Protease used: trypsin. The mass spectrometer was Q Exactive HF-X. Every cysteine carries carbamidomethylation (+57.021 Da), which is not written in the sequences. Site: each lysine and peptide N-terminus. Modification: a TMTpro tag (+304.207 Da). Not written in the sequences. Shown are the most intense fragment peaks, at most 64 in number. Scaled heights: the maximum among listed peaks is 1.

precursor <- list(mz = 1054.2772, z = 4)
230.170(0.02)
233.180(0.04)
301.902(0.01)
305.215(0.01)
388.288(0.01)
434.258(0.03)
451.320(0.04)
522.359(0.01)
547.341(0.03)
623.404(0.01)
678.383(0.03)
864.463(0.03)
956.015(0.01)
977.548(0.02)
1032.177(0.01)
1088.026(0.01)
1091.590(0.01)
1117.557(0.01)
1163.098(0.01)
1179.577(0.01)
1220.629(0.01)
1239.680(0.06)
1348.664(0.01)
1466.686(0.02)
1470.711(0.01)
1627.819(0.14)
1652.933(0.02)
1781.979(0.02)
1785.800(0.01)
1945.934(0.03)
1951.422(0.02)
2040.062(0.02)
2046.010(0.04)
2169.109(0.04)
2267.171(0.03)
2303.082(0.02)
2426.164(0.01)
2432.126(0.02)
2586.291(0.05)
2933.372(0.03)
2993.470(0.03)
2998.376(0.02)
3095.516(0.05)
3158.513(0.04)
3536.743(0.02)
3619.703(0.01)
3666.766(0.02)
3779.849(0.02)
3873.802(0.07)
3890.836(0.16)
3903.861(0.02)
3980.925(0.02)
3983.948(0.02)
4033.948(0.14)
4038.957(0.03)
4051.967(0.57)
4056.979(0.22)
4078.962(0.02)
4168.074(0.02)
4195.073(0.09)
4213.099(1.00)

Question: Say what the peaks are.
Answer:
ion	m/z
y1 +K	451.320
y2 +A	522.359
y3 +T	623.404
y8	1239.680
y11 +WSD	1627.819
y15	2046.010
y16++ +E	1088.026
y23+++	1117.557
y24 +W	3536.743
y24+++	1179.577
b1 +E	434.258
b2 +L	547.341
b3 +M	678.383
b4 +W	864.463
b5 +L	977.548
b6 +N	1091.590
b7 +E	1220.629
b8 +K	1652.933
b9 +E	1781.979
b10++ +E	956.015
b11 +E	2040.062
b12 +E	2169.109
b14++ +VG	1163.098
intact tag	305.215

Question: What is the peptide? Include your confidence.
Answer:
1. ELMWLNEKEEEEVGFDWSDRNTNMTAK (secure)

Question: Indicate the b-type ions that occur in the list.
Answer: b1, b2, b3, b4, b5, b6, b7, b8, b9, b10, b11, b12 and b14.

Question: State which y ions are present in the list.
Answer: y1, y2, y3, y8, y11, y15, y16, y23 and y24.

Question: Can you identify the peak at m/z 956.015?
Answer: m/z: 956.015 | Ion: b10++ | Description: the first 10 residues (ELMWLNEKEE), charge 2+

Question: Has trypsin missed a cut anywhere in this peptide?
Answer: Missed cleavages: 2; C-terminal to K8 and R20.